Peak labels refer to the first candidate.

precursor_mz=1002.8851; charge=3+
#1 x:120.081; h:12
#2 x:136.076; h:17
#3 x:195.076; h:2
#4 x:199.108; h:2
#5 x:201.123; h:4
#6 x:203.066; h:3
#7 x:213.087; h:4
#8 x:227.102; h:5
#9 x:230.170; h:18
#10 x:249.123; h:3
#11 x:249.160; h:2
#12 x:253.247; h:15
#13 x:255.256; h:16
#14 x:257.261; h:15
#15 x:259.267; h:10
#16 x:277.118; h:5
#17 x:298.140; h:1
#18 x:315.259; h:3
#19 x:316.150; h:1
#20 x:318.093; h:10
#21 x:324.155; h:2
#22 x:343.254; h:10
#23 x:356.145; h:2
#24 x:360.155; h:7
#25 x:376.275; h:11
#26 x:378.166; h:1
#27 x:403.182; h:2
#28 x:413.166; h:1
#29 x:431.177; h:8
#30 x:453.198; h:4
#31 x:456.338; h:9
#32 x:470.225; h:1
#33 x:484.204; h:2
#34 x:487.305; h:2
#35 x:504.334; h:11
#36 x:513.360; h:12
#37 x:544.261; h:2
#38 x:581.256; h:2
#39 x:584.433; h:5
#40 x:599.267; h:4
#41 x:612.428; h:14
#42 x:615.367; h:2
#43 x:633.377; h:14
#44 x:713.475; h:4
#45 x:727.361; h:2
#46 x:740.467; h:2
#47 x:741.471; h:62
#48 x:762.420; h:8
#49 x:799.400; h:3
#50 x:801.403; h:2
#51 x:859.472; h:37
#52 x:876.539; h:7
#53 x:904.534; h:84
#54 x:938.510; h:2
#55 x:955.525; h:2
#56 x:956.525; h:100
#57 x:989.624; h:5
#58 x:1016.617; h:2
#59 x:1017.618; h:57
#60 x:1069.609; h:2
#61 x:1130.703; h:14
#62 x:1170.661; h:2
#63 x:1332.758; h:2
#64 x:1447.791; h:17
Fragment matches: 376.275 y1, 504.334 y2, 633.377 y3, 762.420 y4, 859.472 y5, 956.525 y6, 1069.609 y7, 1170.661 y8, 343.254 b1, 456.338 b2, 513.360 b3, 612.428 b4, 741.471 b5, 904.534 b6, 1017.618 b7, 1130.703 b8, 1332.758 b10, 1447.791 b11, 487.305 y2-NH3, 615.367 y3-H2O, 938.510 y6-H2O, 315.259 a1, 584.433 a4, 713.475 a5, 876.539 a6, 989.624 a7, 199.108 PE-CO internal, 201.123 IS internal, 203.066 SD internal, 227.102 PE internal, 249.123 FE-CO internal, 277.118 FE internal, 298.140 ISD-H2O internal, 316.150 ISD internal, 318.093 SDD internal, 324.155 PPE internal, 356.145 PEE internal, 360.155 FET-H2O internal, 378.166 FET internal, 431.177 ISDD internal, 453.198 PPEE internal, 484.204 PEEQ internal, 581.256 PPEEQ internal, 120.081 imm. F, 136.076 imm. Y, 230.170 tag ion
Interpretation: [TMT6plex]-LIGVEYIISDDIFETLPPEEQK[TMT6plex]
Certainty: 99%
Alternatives: n/a
Modified residues: a TMT 6/10/11-plex tag on the N-terminus and a TMT 6/10/11-plex tag on K22
Theoretical neutral mass: 3005.6255 Da
Precursor error: +2.7 ppm
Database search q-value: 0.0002
Residues the ladder does not order: S9-D10, I12-E14

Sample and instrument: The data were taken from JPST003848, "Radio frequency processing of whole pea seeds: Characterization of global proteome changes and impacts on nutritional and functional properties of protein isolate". Species: Lathyrus oleraceus subsp. oleraceus. Sample conditions: material: seed protein isolate. Digestion of the proteins employed trypsin. MS/MS acquired on Q Exactive.